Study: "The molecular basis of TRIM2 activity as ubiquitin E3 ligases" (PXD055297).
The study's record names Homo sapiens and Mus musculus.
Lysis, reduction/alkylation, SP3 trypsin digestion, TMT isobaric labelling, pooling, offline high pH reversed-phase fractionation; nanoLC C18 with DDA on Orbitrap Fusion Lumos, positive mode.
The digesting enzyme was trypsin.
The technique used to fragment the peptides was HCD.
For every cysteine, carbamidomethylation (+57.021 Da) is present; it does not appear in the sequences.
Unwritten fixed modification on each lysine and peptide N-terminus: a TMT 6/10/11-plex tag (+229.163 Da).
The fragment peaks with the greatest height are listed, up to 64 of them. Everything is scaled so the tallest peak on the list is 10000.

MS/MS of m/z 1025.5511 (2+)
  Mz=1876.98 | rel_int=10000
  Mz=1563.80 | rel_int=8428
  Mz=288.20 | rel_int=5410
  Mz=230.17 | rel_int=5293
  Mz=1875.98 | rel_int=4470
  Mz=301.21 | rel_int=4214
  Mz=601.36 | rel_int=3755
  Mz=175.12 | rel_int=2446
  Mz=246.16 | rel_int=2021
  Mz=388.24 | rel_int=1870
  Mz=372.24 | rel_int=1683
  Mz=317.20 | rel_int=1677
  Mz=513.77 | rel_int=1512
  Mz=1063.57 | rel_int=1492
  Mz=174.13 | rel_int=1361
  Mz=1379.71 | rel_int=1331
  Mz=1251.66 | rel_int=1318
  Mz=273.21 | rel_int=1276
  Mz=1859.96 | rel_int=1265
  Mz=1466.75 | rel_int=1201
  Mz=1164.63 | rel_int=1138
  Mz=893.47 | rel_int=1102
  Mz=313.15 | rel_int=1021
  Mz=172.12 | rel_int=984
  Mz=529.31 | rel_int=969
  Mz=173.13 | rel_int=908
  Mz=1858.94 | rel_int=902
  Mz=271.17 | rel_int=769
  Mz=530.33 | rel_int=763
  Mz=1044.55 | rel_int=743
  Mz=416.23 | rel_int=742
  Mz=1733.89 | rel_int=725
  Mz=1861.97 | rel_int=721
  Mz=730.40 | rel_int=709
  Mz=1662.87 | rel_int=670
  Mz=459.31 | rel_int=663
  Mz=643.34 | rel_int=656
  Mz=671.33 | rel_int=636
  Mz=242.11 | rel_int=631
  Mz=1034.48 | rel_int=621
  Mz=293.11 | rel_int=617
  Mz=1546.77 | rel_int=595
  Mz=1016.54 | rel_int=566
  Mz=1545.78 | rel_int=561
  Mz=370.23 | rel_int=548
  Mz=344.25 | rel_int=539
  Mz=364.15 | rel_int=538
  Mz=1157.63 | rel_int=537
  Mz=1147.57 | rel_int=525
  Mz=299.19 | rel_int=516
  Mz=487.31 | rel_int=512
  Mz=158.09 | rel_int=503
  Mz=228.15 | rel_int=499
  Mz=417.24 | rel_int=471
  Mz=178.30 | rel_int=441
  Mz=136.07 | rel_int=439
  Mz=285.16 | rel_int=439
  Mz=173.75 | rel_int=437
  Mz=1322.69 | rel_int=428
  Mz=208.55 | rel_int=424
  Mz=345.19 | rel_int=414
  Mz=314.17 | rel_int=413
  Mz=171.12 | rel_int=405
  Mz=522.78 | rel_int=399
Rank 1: no peptide assigned
Precursor neutral mass: 2049.088 Da